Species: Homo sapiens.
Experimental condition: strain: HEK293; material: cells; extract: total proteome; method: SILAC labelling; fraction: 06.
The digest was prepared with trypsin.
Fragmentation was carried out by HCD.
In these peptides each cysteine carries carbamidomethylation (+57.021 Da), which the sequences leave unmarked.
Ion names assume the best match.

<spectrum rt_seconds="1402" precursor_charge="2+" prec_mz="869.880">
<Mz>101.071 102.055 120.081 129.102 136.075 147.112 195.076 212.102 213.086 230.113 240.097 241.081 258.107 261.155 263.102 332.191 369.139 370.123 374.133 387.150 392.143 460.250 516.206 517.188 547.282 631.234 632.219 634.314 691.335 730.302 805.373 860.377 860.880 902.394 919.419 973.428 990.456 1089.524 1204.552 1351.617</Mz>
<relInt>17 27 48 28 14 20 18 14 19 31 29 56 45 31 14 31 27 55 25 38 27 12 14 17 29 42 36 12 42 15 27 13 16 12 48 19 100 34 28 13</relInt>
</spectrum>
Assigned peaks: {"147.112": "y1+", "261.155": "y2+", "332.191": "y3+", "460.250": "y4+", "547.282": "y5+", "634.314": "y6+", "691.335": "y7+", "805.373": "y8+", "919.419": "y9+", "990.456": "y10+", "1089.524": "y11+", "1204.552": "y12+", "1351.617": "y13+", "258.107": "b2+", "387.150": "b3+", "129.102": "y1-H2O+", "902.394": "y9-NH3+", "973.428": "y10-NH3+", "240.097": "b2-H2O+", "241.081": "b2-NH3+", "369.139": "b3-H2O+", "370.123": "b3-NH3+", "516.206": "b4-H2O+", "517.188": "b4-NH3+", "631.234": "b5-H2O+", "632.219": "b5-NH3+", "730.302": "b6-H2O+", "101.071": "a1+", "230.113": "a2+", "860.377": "prec-H2O++", "263.102": "int. FD", "374.133": "int. EFD-H2O", "392.143": "int. EFD", "102.055": "E immonium", "120.081": "F immonium", "860.880": "prec-H2O++ M+1"}
Hits:
1) QEEFDVANNGSSQANK isolated at M+1 0.90
Modified residues: none; Molecular formula: C70H108N22O30; Theoretical neutral mass: 1736.7602 Da; Explained intensity: 94%; Protein match: Tripeptidyl-peptidase 2 (TPP2, P29144); Protein's organism: Homo sapiens; Precursor neutral mass: 1737.745 Da (M+1 peak); Order not shown by the fragments: Q1-E2